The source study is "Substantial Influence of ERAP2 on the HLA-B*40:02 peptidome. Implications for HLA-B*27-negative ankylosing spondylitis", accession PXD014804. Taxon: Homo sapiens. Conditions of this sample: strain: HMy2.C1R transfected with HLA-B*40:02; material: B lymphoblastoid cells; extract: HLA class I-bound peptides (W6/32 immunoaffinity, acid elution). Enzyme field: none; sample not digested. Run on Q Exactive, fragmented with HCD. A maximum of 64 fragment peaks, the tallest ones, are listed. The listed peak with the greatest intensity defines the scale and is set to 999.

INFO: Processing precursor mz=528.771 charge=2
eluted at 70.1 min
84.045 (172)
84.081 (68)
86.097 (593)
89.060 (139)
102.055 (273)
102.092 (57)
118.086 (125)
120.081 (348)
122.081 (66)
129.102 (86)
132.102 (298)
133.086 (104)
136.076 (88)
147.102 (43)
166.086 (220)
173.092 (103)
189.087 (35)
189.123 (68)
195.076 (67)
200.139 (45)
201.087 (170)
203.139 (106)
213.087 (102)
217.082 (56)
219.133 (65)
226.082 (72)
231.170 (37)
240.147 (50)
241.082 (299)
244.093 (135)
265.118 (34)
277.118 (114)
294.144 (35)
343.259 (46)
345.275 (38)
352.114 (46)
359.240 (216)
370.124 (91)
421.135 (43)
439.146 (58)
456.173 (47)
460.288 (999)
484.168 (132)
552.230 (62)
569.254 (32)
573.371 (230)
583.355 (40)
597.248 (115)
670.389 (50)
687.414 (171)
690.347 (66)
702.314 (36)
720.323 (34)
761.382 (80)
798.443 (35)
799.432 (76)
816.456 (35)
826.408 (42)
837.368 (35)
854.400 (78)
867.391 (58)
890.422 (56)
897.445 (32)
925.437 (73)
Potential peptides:
1. [-17.0265]-QEENITRAL	firm, 99%
Modified residues: cyclisation to pyroglutamate on the N-terminus | Chemical formula: C44H73N13O17 | Theoretical neutral mass: 1055.5247 Da | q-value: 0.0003 | Protein: DNA-directed RNA polymerases I, II, and III subunit RPABC1 (POLR2E, P19388) | Location: 95-103 | Precursor neutral mass: 1055.527 Da | Order not shown by the fragments: Q1-E2
Fragment assignments:
84.045 (172) a1
84.081 (68) ?
86.097 (593) immonium L/I
89.060 (139) ?
102.055 (273) immonium E
102.092 (57) ?
118.086 (125) ?
120.081 (348) ?
122.081 (66) ?
129.102 (86) ?
132.102 (298) y1
133.086 (104) ?
136.076 (88) ?
147.102 (43) ?
166.086 (220) ?
173.092 (103) ?
189.087 (35) ?
189.123 (68) ?
195.076 (67) ?
200.139 (45) ?
201.087 (170) ?
203.139 (106) y2
213.087 (102) a2
217.082 (56) ?
219.133 (65) ?
226.082 (72) internal EN-H2O
231.170 (37) ?
240.147 (50) ?
241.082 (299) b2
244.093 (135) internal EN
265.118 (34) ?
277.118 (114) ?
294.144 (35) ?
343.259 (46) ?
345.275 (38) ?
352.114 (46) b3-H2O
359.240 (216) y3
370.124 (91) b3
421.135 (43) ?
439.146 (58) ?
456.173 (47) a4
460.288 (999) y4
484.168 (132) b4
552.230 (62) ?
569.254 (32) a5
573.371 (230) y5
583.355 (40) ?
597.248 (115) b5
670.389 (50) y6-NH3
687.414 (171) y6
690.347 (66) ?
702.314 (36) ?
720.323 (34) ?
761.382 (80) ?
798.443 (35) y7-H2O
799.432 (76) y7-NH3
816.456 (35) y7
826.408 (42) a7
837.368 (35) b7-NH3
854.400 (78) b7
867.391 (58) ?
890.422 (56) ?
897.445 (32) a8
925.437 (73) b8